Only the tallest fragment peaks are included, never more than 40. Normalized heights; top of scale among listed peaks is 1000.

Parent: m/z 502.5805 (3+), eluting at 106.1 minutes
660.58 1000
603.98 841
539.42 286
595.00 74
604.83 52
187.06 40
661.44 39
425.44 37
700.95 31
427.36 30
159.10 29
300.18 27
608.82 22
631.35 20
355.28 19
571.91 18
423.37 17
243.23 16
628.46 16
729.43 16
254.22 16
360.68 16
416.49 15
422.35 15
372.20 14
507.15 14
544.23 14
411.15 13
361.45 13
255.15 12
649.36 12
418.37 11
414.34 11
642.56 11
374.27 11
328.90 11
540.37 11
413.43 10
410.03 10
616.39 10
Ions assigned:
| m/z | ion |
|---|---|
| 425.44 | y6²⁺ |
| 539.42 | y8²⁺ |
| 603.98 | y9²⁺ |
| 660.58 | y10²⁺ |
| 187.06 | b2 |
| 300.18 | b3 |
| 595.00 | y9-H2O²⁺ |
| 159.10 | a2 |
Call: DALEDLEREM[+15.9949]IR 99%
PTMs: oxidation on M10 | Calculated mass: 1504.7192 Da | Error: +0.3 ppm | Matched intensity: 81% | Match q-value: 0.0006

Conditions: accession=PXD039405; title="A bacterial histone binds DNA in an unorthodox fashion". Whole cell extracts or sucrose-gradient fractions digested with LysC/trypsin (iST PreOmics kit); nano-LC C18 with DMSO/formic acid gradients; data-dependent positive mode on Q Exactive (HCD) or LTQ Orbitrap Velos (CID); MaxQuant label-free quantification. Digested with trypsin. Fragmentation = CID. The fragment scans are low resolution (about ±0.5 m/z).